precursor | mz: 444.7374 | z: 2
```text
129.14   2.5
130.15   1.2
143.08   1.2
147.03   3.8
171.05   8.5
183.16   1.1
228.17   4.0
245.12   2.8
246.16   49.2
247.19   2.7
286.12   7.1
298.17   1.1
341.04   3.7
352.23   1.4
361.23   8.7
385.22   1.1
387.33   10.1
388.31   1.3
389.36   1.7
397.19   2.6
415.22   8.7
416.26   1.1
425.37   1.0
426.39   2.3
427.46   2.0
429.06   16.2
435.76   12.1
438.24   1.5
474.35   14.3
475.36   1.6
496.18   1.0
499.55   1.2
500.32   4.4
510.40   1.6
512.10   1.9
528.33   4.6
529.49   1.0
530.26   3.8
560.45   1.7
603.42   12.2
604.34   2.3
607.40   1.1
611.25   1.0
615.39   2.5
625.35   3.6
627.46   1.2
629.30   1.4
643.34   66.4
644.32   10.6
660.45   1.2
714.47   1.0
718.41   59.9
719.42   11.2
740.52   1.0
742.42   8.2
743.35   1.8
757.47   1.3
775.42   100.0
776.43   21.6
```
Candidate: IGDEIDVK [firm, 99%]
Elemental formula: C38H65N9O15; Monoisotopic mass: 887.4600 Da; Error: +0.3 ppm; Explained intensity: 86%; Bond coverage: 7 of 7; Order not shown by the fragments: none
Annotated peaks: 775.42 = y7+, 643.34 = b6+, 718.41 = y6+, 246.16 = y2+, 776.43 = y7+ isotope, 474.35 = y4+, 603.42 = y5+, 435.76 = prec-H2O++, 719.42 = y6+ isotope, 644.32 = b6+ isotope, 361.23 = y3+, 415.22 = b4+, 171.05 = b2+, 742.42 = b7+, 286.12 = b3+, 528.33 = b5+, 500.32 = a5+, 228.17 = y2-H2O+, 147.03 = y1+, 625.35 = b6-H2O+, 397.19 = b4-H2O+, 129.14 = y1-H2O+, 615.39 = a6+, 604.34 = y5+ isotope, 743.35 = b7+ isotope, 475.36 = y4+ isotope, 416.26 = b4+ isotope, 529.49 = b5+ isotope

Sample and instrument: Sample conditions: run type: fraction series; organism: Methanosaeta and Candidatus Velamenicoccus archaeovorus (enrichment culture); material: cells; medium: methanogenic medium with limonene as carbon source; extract: 10 000 S pellet (10kS cells); fraction: gel slice 04. The sample was digested using trypsin. Fragmentation: CID; instrument: LTQ Orbitrap Velos. Fragments were measured at unit resolution, so match them within 0.5 m/z.